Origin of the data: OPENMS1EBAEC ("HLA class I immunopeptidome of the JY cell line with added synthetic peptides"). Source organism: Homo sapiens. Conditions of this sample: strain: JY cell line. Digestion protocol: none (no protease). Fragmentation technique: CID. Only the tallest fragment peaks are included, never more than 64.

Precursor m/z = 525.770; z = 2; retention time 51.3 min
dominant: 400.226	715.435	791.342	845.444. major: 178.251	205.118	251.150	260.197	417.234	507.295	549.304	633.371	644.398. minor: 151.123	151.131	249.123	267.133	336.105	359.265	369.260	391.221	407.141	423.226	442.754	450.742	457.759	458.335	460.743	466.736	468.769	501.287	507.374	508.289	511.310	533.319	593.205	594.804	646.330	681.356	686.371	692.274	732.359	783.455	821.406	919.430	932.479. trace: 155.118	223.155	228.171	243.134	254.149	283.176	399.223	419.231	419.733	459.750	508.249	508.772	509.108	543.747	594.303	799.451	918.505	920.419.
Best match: NMMTDVVKL
Certainty: likely, 80%
Competing matches: nothing close
Precursor neutral mass: 1049.525 Da
Ions assigned:
ion	m/z
y2	260.197
y3	359.265
y4	458.335
b5	593.205
b6	692.274
b7	791.342
b8	919.430